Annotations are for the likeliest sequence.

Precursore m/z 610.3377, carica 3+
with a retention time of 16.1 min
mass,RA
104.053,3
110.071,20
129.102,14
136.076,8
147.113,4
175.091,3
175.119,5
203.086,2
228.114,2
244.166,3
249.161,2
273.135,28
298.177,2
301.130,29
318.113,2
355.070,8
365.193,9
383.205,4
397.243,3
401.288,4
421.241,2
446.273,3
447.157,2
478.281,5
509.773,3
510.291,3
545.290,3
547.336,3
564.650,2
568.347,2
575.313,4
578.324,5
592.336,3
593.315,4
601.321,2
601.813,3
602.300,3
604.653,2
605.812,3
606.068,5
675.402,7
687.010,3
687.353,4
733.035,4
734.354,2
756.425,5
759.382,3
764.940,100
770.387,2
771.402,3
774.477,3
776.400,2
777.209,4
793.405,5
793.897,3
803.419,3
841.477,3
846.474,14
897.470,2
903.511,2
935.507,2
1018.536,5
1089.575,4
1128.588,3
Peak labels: y1 +R 175.119 | y3 +II 401.288 | y8 935.507 | y13²⁺ 764.940 | y14²⁺ +Y 846.474 | y14³⁺ 564.650 | b2 +HY 301.130 | b13²⁺ 771.402 | y13-NH3²⁺ 756.425 | a2 273.135 | imm(H) 110.071 | imm(Y) 136.076
Candidate: HYPVQLRPQGHDIIR
Posterior probability: 90%
Mass error: +3.1 ppm
Matched intensity: 55%
Bonds covered: 6 of 14
From protein: Valine--tRNA ligase (valS, Q6LZP0)
Protein positions: 479-493
Residues whose order the peaks leave open: P3-R7, P8-D12
Likely co-fragmented peptide: MADEVQIMRK (2+), giving y1 147.113 | b2 203.086 | b3 318.113 | b4 447.157 | y4 547.336 | y5 675.402 | y7 903.511 | y8 1018.536 | y9 1089.575

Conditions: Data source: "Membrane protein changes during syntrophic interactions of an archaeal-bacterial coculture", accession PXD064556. The study covers Nitratidesulfovibrio vulgaris str. Hildenborough and Methanococcus maripaludis S2. The protein sample was treated with trypsin for digestion. Fragmentation: HCD; instrument: Orbitrap Exploris 480.